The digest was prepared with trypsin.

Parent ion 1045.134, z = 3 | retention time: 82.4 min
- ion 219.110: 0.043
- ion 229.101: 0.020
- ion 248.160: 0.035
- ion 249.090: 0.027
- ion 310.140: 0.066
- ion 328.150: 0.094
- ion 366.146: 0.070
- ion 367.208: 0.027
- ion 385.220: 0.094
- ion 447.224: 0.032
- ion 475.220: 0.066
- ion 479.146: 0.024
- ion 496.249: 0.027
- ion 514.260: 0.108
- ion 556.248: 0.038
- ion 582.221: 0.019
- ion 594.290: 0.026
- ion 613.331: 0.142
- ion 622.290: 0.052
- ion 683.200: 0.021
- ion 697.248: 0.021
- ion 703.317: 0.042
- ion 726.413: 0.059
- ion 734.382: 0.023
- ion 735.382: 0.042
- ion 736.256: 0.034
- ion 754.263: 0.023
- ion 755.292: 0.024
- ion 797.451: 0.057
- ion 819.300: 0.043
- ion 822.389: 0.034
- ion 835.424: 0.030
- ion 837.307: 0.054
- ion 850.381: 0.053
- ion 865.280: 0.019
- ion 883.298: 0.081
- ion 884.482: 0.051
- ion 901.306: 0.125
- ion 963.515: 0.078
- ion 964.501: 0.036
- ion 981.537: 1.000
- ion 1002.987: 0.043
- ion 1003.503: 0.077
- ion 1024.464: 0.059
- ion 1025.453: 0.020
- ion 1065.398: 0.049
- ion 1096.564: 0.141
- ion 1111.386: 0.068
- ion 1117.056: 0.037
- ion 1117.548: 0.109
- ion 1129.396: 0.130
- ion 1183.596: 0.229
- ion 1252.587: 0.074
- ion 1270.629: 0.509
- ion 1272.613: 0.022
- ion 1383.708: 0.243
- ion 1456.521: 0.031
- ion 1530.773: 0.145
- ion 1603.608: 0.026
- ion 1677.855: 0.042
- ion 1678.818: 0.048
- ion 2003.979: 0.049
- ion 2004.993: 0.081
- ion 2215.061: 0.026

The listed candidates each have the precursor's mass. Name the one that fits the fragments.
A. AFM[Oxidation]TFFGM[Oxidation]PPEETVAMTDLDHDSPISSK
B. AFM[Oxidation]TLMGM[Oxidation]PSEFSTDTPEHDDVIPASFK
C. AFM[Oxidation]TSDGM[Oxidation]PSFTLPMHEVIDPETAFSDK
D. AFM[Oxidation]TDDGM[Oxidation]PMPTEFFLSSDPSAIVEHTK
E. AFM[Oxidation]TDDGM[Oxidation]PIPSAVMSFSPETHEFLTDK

Select D (AFM[Oxidation]TDDGM[Oxidation]PMPTEFFLSSDPSAIVEHTK).

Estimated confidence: 99%
Peak identities: [(981.537, "y9"), (1270.629, "y12"), (1383.708, "y13"), (1183.596, "y11"), (1530.773, "y14"), (613.331, "y5"), (1096.564, "y10"), (1129.396, "b10"), (901.306, "b8"), (514.260, "y4"), (385.220, "y3"), (328.150, "int PTE"), (883.298, "b8-H2O"), (2004.993, "y18"), (963.515, "y9-H2O"), (366.146, "b3"), (1111.386, "b10-H2O"), (475.220, "int PTEF"), (310.140, "int PTE-H2O"), (726.413, "y6"), (797.451, "y7"), (837.307, "b8-CH4SO"), (622.290, "int PTEFF"), (884.482, "y8"), (1065.398, "b10-CH4SO"), (1002.987, "y18^2+"), (219.110, "b2"), (1677.855, "y15"), (1117.056, "y20^2+"), (964.501, "y9-NH3"), (248.160, "y2"), (736.256, "b7-H2O"), (1456.521, "b13"), (367.208, "y3-H2O"), (249.090, "int M[Oxidation]T"), (496.249, "y4-H2O"), (2215.061, "y20-H2O"), (1603.608, "b14"), (479.146, "int M[Oxidation]TDD"), (754.263, "b7"), (697.248, "b6"), (229.101, "int PM"), (582.221, "b5")]